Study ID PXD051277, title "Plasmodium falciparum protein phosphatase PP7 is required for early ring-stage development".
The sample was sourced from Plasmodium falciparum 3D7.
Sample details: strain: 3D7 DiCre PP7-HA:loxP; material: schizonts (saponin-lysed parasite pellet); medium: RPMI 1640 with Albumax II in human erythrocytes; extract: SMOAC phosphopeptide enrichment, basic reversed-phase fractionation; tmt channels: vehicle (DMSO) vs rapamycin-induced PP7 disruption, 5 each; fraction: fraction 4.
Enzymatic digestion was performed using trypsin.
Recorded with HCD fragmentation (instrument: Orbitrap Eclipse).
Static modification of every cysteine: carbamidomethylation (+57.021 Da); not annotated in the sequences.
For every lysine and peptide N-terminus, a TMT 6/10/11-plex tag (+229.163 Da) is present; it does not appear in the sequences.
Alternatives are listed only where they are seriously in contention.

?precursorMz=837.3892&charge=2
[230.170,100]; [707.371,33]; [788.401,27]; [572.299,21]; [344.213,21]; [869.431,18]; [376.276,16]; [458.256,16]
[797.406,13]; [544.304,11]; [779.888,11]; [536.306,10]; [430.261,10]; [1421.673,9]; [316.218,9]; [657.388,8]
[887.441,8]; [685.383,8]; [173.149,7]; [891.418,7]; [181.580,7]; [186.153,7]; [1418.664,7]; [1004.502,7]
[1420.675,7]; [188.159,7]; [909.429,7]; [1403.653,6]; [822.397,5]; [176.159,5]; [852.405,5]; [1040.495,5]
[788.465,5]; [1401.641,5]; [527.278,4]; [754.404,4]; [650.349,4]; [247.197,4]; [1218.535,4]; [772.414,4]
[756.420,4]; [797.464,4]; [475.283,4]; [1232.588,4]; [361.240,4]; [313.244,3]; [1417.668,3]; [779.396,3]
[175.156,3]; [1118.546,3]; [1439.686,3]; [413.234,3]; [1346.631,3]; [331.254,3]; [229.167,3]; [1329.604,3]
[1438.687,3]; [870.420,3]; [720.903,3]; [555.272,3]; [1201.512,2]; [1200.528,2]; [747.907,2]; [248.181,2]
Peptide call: NNNLS[+79.9663]DGNCK [0.99]
PTMs: phosphorylation on S5; Chemical formula: C58[13C]8H111N18[15N]2O26PS; Monoisotopic mass: 1672.7646 Da; Matched intensity: 65%; Backbone bonds with an ion: 9 of 9; From protein: KIF-binding protein (PF3D7_1326900, C0H5E2); Protein's organism: Plasmodium falciparum; Stretches of unproven order: none
Annotated peaks:
  230.170 tag ion
  316.218 a1
  344.213 b1
  376.276 y1
  430.261 a2
  458.256 b2
  536.306 y2
  544.304 a3
  555.272 b3-NH3
  572.299 b3
  650.349 y3
  657.388 a4
  685.383 b4
  707.371 y4
  754.404 b5-H3PO4
  788.401 prec-H3PO4(2+)
  822.397 y5
  869.431 b6-H3PO4
  891.418 y6-H3PO4
  1004.502 y7-H3PO4
  1040.495 b8-H3PO4
  1118.546 y8-H3PO4
  1200.528 b9-H3PO4
  1232.588 y9-H3PO4